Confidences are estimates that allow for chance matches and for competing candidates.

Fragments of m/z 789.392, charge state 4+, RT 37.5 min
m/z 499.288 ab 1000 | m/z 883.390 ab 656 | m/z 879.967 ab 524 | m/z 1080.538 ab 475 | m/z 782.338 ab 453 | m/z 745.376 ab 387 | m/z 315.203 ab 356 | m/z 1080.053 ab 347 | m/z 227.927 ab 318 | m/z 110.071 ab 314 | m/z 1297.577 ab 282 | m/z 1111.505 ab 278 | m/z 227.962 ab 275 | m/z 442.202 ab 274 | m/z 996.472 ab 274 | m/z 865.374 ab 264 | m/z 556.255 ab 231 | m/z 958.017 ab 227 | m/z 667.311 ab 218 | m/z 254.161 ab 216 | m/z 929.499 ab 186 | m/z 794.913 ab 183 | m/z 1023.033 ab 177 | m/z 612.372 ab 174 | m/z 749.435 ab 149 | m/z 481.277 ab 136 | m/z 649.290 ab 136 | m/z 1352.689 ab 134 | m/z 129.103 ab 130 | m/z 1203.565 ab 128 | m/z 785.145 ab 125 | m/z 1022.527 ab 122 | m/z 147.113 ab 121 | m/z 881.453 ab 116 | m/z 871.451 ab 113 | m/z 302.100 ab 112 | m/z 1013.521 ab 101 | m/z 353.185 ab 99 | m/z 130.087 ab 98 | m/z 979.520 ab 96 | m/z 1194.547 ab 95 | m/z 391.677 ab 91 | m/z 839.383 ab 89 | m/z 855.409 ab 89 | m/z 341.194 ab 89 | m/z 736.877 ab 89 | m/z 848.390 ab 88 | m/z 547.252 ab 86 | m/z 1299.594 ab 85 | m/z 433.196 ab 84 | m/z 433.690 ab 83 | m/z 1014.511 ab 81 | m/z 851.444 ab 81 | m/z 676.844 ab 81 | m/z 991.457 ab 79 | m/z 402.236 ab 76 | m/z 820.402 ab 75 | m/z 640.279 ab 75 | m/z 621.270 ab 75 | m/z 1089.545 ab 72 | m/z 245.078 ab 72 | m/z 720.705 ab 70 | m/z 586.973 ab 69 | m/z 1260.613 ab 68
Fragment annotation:
- 147.113: y1 +K
- 315.203: y3 +PA
- 402.236: y4 +S
- 499.288: y5 +P
- 612.372: y6 +I
- 749.435: y7 +H
- 979.520: y9 +TE
- 1352.689: y13
- 676.844: y13++
- 745.376: y14++ +H
- 794.913: y15++ +V
- 851.444: y16++ +L
- 879.967: y17++ +G
- 586.973: y17+++
- 929.499: y18++ +V
- 958.017: y19++ +G
- 1022.527: y20++ +E
- 1080.053: y21++ +D
- 254.161: b2 +RP
- 341.194: b3 +S
- 667.311: b6 +PND
- 782.338: b7 +D
- 391.677: b7++
- 883.390: b8 +T
- 442.202: b8++
- 996.472: b9 +L
- 1111.505: b10 +D
- 556.255: b10++
- 1297.577: b12 +EG
- 649.290: b12++
- 1203.565: b23++
- 848.390: b24+++ +H
- 129.103: y1-H2O
- 130.087: y1-NH3
- 481.277: y5-H2O
- 871.451: y17-NH3++
- 1013.521: y20-H2O++
- 865.374: b8-H2O
- 433.196: b8-H2O++
- 433.690: b8-NH3++
- 547.252: b10-H2O++
- 640.279: b12-H2O++
- 1194.547: b23-H2O++
- 785.145: prec-NH3++++
- 245.078: internal-DE
- 302.100: internal-DEG
- 353.185: internal-PSPA
- 110.071: immonium H
- 1023.033: y20++ M+1
Best match: RPSPNDDTLDEGVGLVHSNTATEHIPSPAK
Conf.: very strong
Modifications: none
Share of listed intensity explained: 83%
Source protein: Hydroxymethylglutaryl-CoA synthase (HMGCS1, G5BCR6)
Residues: 469-498

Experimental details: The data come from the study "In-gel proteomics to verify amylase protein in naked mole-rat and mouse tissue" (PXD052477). Organisms in this study: Mus musculus and Heterocephalus glaber. Conditions of this sample: extract: in-gel tryptic digest. Digestion was done with trypsin. Fragmentation was carried out by HCD, with Orbitrap Exploris 480 as the instrument.